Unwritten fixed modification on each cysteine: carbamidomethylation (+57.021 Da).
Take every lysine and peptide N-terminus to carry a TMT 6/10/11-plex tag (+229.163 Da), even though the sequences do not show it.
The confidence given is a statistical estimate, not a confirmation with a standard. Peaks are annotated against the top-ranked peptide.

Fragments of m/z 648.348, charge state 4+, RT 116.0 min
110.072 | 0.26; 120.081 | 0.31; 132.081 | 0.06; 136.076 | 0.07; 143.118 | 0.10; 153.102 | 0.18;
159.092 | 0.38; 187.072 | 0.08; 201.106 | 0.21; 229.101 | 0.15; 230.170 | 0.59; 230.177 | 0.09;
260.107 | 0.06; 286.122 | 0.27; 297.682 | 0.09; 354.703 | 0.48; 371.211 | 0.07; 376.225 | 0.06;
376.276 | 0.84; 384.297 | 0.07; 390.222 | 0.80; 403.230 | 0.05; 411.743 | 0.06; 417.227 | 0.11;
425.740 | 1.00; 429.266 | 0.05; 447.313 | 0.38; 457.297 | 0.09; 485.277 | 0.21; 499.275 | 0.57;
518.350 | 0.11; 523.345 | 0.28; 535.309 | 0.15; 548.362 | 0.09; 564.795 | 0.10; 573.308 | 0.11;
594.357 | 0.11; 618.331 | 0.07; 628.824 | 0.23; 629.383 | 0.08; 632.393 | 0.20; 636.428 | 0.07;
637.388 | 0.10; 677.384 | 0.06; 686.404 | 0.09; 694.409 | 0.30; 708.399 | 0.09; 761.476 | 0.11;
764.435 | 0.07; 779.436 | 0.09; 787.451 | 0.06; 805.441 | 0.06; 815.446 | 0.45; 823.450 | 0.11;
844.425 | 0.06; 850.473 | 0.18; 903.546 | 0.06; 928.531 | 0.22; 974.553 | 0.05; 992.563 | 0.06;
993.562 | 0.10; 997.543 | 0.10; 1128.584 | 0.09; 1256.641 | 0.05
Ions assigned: [(376.276, "y1"), (523.345, "y2"), (637.388, "y3"), (694.409, "y4"), (823.450, "y5"), (993.562, "y7"), (457.297, "b2"), (594.357, "b3"), (297.682, "b3++"), (708.399, "b4"), (354.703, "b4++"), (779.436, "b5"), (390.222, "b5++"), (850.473, "b6"), (425.740, "b6++"), (997.543, "b7"), (499.275, "b7++"), (1128.584, "b8"), (564.795, "b8++"), (1256.641, "b9"), (628.824, "b9++"), (677.384, "y4-NH3"), (805.441, "y5-H2O"), (417.227, "b6-NH3++"), (187.072, "internal EG"), (201.106, "internal PM-CO"), (229.101, "internal PM"), (260.107, "internal MQ"), (286.122, "internal PMG"), (110.072, "H immonium"), (120.081, "F immonium"), (230.170, "cleaved tag")]
Hits:
* LNHNAAFMQIPMGLEGNFK	99%
Theoretical neutral mass: 2589.3602 Da
Intensity explained: 67%
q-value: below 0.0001
Protein match: Elongation factor G, mitochondrial (GFM1, Q96RP9)
Position in protein: 194-212
Organism: Homo sapiens
Residues whose order the peaks leave open: L1-N2, I10-M12, G13-L14

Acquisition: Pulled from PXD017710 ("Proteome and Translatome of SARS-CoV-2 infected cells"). Species: Homo sapiens. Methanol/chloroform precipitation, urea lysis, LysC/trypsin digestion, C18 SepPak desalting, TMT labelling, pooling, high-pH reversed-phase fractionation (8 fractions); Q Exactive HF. The peptides result from digestion with trypsin. The measurements used Q Exactive HF as the mass spectrometer and HCD for fragmentation.